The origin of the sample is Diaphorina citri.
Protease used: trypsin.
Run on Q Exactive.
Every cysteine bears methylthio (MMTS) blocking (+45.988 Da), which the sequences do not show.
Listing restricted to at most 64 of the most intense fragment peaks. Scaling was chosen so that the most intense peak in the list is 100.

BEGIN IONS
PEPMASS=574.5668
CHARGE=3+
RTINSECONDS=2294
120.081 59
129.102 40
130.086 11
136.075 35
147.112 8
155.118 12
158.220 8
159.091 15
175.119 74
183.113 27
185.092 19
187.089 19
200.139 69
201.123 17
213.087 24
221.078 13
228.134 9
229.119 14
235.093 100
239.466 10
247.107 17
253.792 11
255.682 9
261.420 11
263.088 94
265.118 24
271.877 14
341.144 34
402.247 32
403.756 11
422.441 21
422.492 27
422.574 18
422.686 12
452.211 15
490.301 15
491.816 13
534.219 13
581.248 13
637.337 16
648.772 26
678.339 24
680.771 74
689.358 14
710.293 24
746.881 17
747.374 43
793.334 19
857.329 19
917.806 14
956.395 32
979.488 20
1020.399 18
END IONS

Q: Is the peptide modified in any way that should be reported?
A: Modified: yes (oxidation on M8).

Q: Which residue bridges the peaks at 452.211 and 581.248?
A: The interval measures 129.037 and matches glutamate (E), residue mass 129.043.

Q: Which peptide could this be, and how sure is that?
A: ICVPDQYM[Oxidation]EECKR [0.99]

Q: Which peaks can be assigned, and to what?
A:
y1	175.119
y3	452.211
y4	581.248
y5	710.293
y6	857.329
y7	1020.399
y10^2+	680.771
b2	263.088
y6-CH4SO	793.334
y7-CH4SO	956.395
y10-CH4SO^2+	648.772
a2	235.093
PDQ internal	341.144
imm(Y)	136.075

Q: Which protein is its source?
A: Transferrin (LOC103507786, A0A3Q0IQ04), residues 34 to 46.

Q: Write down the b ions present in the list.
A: b2.

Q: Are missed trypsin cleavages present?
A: missed=1; after K12.